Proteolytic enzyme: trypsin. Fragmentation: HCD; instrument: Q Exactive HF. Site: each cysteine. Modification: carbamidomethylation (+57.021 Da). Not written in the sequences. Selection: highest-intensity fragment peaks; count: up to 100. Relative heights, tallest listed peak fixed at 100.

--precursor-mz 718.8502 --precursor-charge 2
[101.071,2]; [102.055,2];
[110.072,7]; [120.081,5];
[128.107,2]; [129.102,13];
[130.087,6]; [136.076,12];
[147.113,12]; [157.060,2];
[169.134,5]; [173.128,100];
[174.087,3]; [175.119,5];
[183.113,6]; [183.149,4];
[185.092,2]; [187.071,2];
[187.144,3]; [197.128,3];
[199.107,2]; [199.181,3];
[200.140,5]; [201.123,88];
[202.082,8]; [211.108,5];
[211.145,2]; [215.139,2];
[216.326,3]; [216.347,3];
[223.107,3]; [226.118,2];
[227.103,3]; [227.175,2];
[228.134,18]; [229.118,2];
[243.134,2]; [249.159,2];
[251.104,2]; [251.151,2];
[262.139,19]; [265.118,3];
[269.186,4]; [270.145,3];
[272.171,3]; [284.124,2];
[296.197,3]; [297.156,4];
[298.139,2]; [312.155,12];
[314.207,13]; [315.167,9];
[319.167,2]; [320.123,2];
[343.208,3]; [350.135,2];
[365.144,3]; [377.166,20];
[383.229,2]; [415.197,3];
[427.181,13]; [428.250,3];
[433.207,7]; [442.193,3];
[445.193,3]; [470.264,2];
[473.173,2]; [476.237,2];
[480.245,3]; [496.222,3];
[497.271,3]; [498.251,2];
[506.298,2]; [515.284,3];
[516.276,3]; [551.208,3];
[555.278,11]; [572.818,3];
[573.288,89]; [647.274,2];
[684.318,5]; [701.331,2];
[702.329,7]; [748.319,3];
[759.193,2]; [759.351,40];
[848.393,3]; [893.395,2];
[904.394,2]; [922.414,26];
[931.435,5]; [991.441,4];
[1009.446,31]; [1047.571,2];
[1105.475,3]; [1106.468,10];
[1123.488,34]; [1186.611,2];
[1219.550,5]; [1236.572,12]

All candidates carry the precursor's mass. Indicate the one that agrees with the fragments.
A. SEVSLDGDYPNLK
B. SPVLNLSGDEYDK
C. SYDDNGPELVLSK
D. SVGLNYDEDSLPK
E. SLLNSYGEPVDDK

Option: E; peptide: SLLNSYGEPVDDK.

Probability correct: 99%
Peaks accounted for: {"a2": 173.128, "y5": 573.288, "b2": 201.123, "y7": 759.351, "y10": 1123.488, "y9": 1009.446, "y8": 922.414, "y3": 377.166, "y2": 262.139, "int(LN)": 228.134, "int(PVDD)": 427.181, "b3": 314.207, "y1-H2O": 129.102, "y1": 147.113, "Imm-Y": 136.076, "int(PVD)": 312.155, "y11": 1236.572, "y5-H2O": 555.278, "y10-NH3": 1106.468, "int(LNS)": 315.167, "int(NS)": 202.082, "y6": 702.329, "y1-NH3": 130.087, "b2-H2O": 183.113, "int(LN-CO)": 200.140, "y11-NH3": 1219.550, "y6-H2O": 684.318, "int(PV-CO)": 169.134, "int(LNS-H2O)": 297.156, "y9-H2O": 991.441, "b5": 515.284, "int(LL-CO)": 199.181, "int(PV)": 197.128, "int(SY-CO)": 223.107, "y10-H2O": 1105.475, "b3-H2O": 296.197, "b4": 428.250, "int(EP)": 227.103, "int(NSY)": 365.144, "y9-H2O²⁺": 496.222, "int(NS-CO)": 174.087, "b5-H2O": 497.271, "b5-NH3": 498.251, "int(LL)": 227.175, "y4": 476.237, "int(GEP)": 284.124, "Imm-E": 102.055, "int(YGE)": 350.135, "int(GE)": 187.071, "int(SY)": 251.104, "int(EP-CO)": 199.107}